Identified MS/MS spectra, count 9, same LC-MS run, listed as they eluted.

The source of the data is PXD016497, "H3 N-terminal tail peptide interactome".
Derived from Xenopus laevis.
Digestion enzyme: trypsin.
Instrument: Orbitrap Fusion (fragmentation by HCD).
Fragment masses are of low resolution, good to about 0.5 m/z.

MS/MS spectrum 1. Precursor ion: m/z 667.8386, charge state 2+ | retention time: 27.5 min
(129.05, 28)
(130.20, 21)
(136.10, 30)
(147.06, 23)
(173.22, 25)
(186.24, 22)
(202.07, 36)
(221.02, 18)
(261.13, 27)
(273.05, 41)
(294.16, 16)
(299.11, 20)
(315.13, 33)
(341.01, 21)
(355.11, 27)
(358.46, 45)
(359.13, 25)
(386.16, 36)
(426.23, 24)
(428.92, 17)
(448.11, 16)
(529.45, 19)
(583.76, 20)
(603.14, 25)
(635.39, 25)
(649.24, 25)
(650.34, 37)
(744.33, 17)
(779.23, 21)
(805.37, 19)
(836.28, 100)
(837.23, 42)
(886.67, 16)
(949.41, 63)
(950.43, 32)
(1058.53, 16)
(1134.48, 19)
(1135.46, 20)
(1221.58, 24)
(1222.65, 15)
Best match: ISNALGENFQNK (0.99)
Matched peaks: 129.05 y1-H2O, 147.06 y1, 173.22 a2, 261.13 y2, 315.13 b3, 386.16 b4, 650.34 y5, 779.23 y6, 836.28 y7, 837.23 y7+i, 949.41 y8, 950.43 y8+i, 1134.48 y10, 1221.58 y11, 1222.65 y11+i

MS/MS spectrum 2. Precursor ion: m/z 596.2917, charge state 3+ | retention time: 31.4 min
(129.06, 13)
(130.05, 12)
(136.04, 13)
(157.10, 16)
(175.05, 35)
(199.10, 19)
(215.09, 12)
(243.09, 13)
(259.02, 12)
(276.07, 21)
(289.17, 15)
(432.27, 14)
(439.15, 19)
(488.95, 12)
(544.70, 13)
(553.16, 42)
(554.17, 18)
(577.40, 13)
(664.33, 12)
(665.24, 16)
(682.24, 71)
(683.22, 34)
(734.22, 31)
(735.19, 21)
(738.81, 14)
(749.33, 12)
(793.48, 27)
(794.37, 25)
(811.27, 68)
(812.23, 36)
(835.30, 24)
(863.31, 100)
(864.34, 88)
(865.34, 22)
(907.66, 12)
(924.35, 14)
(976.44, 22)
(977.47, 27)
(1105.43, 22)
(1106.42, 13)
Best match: VVRSYEELEENYTR (0.99)
Matched peaks: 136.04 imm(Y), 157.10 y1-H2O, 175.05 y1, 199.10 b2, 259.02 y2-NH3, 276.07 y2, 432.27 b7^2, 439.15 y3, 488.95 b8^2, 544.70 b9-NH3^2 or b9-H2O^2, 553.16 y4, 554.17 y4+i, 664.33 y10-H2O^2 or y5-H2O, 665.24 y5-NH3, 682.24 y5, 683.22 y5+i, 734.22 b6, 811.27 y6, 812.23 y6+i, 863.31 b7, 924.35 y7, 976.44 b8, 1105.43 b9, 1106.42 b9+i

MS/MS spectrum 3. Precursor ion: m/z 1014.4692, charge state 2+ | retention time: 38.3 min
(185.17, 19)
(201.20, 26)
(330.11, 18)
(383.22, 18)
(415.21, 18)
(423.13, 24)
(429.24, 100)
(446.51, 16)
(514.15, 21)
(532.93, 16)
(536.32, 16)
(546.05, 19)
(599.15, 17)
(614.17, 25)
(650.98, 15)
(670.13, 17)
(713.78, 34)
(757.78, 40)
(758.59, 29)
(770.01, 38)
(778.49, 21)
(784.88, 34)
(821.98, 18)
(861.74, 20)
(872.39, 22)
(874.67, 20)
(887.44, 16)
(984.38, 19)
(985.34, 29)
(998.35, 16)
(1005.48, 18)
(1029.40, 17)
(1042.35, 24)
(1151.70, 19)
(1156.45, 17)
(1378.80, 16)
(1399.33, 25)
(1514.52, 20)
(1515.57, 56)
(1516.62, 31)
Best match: LAEEAPNFDGPSADGQPGQK (0.90)
Matched peaks: 185.17 b2, 415.21 a4, 429.24 y4, 514.15 b5, 614.17 y6, 757.78 y15^2, 872.39 b8, 887.44 y9, 984.38 y10, 1005.48 precursor-H2O^2, 1156.45 y12, 1514.52 y15

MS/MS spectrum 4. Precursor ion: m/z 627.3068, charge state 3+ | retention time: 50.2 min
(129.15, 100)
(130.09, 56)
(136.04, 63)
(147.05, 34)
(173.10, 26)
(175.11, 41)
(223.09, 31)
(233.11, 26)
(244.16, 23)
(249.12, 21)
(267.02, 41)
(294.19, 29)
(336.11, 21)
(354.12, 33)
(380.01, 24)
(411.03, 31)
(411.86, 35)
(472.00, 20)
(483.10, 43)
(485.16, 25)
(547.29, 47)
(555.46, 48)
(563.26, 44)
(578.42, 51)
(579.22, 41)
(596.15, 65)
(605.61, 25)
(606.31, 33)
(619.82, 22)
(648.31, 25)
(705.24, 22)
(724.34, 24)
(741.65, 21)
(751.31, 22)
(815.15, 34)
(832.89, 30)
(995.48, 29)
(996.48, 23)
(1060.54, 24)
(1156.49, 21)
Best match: SEHELKPPFSTWM[+15.9949]FK (0.99)
Protein: TRPM8 channel-associated factor homolog (LOC108711268, A0A1L8GZZ1)
Matched peaks: 147.05 y1, 294.19 y2, 336.11 b3-H2O, 354.12 b3, 411.03 b7^2, 483.10 b4, 555.46 y13^3, 596.15 b5, 724.34 b6, 815.15 y6, 832.89 y13^2, 1156.49 y9

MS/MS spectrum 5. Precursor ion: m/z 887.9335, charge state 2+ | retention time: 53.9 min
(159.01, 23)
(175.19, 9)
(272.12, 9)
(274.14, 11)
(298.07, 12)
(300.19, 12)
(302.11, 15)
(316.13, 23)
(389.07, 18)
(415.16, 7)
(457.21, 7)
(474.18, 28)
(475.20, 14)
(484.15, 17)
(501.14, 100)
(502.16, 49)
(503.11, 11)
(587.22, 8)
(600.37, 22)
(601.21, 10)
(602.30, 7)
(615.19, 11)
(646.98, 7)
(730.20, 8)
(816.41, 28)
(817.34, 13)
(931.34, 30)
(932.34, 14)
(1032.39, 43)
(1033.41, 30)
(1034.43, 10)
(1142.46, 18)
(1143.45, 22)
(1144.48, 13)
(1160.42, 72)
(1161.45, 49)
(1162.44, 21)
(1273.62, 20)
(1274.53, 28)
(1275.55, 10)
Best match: LSDWIQTDSEVPQTR (0.99)
Matched peaks: 159.01 imm(W), 175.19 y1, 298.07 b3-H2O, 316.13 b3, 457.21 y8-H2O^2, 474.18 a4, 484.15 b4-H2O or y4-NH3, 501.14 y4, 587.22 a5, 600.37 y5, 601.21 y5+i, 615.19 b5, 730.20 y12^2, 816.41 y7, 817.34 y7+i, 931.34 y8, 932.34 y8+i, 1032.39 y9, 1033.41 y9+i, 1142.46 y10-H2O, 1143.45 y10-NH3, 1144.48 y10-NH3+i, 1160.42 y10, 1161.45 y10+i, 1273.62 y11, 1274.53 b11, 1275.55 b11+i

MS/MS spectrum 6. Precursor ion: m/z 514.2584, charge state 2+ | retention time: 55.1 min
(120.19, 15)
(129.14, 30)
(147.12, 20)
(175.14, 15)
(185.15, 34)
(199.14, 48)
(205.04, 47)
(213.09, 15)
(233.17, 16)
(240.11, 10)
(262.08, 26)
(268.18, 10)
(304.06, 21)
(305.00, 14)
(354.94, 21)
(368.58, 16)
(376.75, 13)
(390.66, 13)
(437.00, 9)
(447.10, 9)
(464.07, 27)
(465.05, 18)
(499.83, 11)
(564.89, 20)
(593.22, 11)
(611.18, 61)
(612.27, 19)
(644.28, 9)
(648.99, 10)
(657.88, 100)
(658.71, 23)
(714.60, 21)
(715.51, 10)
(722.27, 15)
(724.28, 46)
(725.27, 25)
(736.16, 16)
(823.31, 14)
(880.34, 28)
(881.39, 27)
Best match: FGVLFSDDK (0.99)
Matched peaks: 147.12 y1, 205.04 b2, 262.08 y2, 304.06 b3, 447.10 y4-NH3, 464.07 y4, 593.22 y5-H2O, 611.18 y5, 612.27 y5+i, 724.28 y6, 725.27 y6+i, 823.31 y7, 880.34 y8

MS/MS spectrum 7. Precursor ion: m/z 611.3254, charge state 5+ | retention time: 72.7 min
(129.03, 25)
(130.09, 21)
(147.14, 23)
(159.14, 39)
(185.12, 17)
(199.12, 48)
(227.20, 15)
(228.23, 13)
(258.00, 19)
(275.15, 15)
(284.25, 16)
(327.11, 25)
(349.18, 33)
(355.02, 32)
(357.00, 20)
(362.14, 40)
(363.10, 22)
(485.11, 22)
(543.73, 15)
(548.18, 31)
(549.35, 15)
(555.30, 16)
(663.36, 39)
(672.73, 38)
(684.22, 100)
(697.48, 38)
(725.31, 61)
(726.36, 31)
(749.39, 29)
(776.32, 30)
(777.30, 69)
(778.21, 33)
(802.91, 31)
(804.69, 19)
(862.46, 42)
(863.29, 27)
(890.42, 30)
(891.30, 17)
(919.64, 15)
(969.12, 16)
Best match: VDRLAGIINFQRPKDPNDLLNDWSQK (0.90)
Matched peaks: 129.03 y1-H2O, 147.14 y1, 159.14 imm(W), 275.15 y2, 362.14 y3, 548.18 y4, 549.35 y4+i, 555.30 b5, 663.36 y5, 684.22 b18^3, 725.31 b7, 726.36 b7+i, 777.30 y6, 778.21 y6+i, 862.46 b15^2, 890.42 y7, 891.30 y7+i

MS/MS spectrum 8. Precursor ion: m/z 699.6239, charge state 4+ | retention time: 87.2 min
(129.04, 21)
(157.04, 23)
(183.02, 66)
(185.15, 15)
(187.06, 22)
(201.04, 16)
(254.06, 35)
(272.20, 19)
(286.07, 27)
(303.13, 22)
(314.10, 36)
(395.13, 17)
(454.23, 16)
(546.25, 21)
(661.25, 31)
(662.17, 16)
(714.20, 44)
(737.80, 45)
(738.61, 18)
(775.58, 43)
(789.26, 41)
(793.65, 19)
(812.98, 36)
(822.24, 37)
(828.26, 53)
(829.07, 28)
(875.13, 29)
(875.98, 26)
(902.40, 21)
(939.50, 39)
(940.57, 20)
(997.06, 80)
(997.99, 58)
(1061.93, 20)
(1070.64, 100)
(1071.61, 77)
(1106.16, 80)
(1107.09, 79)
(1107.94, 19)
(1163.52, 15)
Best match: [+42.0106]-SALGTLAFDEYGRPFIIIKDQDRK (0.99)
Matched peaks: 129.04 y1-H2O, 183.02 b2-H2O, 201.04 b2, 286.07 a3 or y2-NH3, 303.13 y2, 314.10 b3, 395.13 y6^2, 454.23 b5-H2O, 546.25 y4, 661.25 y5, 662.17 y5+i, 714.20 y17^3, 737.80 y18^3, 775.58 y19^3, 789.26 y6, 793.65 y13^2 or b21^3, 828.26 y21^3, 875.13 y14^2, 902.40 y7, 939.50 y15^2, 997.06 y16^2, 1070.64 y17^2, 1106.16 y18^2

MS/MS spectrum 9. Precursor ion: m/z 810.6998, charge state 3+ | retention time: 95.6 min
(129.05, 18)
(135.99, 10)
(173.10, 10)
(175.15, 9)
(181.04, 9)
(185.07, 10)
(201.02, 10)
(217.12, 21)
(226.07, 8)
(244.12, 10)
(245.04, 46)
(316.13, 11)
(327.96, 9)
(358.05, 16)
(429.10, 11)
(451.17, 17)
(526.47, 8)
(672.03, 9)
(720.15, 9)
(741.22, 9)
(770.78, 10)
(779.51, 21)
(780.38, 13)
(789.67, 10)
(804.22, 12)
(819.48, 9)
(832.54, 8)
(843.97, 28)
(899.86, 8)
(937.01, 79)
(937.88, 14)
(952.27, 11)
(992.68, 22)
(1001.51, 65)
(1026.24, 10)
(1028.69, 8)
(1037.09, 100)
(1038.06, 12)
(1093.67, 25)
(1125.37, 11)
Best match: DEIAEWESQVTQYERDFER (0.99)
Protein: Sorting nexin-1 (snx1.S, A0A8J1MS48)
Matched peaks: 135.99 imm(Y), 175.15 y1, 226.07 y3^2, 245.04 b2, 358.05 b3, 429.10 b4, 451.17 y3, 672.03 y10^2, 779.51 y12^2, 843.97 y13^2, 937.01 y14^2, 1001.51 y15^2, 1037.09 y16^2, 1093.67 y17^2, 1125.37 y8-NH3